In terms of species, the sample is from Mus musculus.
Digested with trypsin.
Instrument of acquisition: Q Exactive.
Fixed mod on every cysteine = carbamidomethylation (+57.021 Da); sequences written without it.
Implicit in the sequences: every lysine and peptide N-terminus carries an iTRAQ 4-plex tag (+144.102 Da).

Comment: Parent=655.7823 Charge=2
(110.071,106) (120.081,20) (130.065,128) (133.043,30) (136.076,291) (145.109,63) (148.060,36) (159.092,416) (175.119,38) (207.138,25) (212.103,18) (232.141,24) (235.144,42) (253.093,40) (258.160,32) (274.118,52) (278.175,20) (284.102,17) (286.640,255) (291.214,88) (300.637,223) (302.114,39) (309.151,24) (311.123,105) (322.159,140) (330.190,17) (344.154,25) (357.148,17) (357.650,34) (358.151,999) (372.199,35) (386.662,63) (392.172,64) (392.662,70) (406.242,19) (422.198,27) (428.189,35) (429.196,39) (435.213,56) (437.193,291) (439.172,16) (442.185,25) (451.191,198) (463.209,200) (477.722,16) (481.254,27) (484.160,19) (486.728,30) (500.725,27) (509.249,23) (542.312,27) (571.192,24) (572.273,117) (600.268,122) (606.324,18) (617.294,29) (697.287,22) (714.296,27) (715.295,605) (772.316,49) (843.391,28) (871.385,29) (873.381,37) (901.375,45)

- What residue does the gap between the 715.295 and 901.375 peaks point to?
  Here the gap is 186.080, a match for tryptophan (W) with its residue mass of 186.079.

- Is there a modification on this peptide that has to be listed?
  No reportable modification.

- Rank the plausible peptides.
  1. SCAHDWVYE: very strong, 99%

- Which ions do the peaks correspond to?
  110.07,immonium H
133.04,immonium C(cam)
136.08,immonium Y
145.11,cleaved tag
148.06,y1
159.09,immonium W
232.14,b1
253.09,HD internal
274.12,DW-CO internal
300.64,b4 2+
302.11,DW internal
311.12,y2
358.15,b5 2+
392.17,b2
435.21,a3
439.17,HDW internal
442.19,b6-H2O 2+
451.19,b6 2+
463.21,b3
484.16,CAHD internal
500.73,b7 2+
572.27,a4
600.27,b4
697.29,b5-H2O
715.30,b5
873.38,a6
901.38,b6

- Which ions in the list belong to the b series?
  b1, b2, b3, b4, b5, b6 and b7.

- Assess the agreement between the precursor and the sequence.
  -1.4 ppm, based on a calculated m/z of 655.7832.

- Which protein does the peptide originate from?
  Nucleoside diphosphate kinase B (Nme2, Q01768), residues 144 to 152 (shared; other genes: 1).

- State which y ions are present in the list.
  y1 and y2.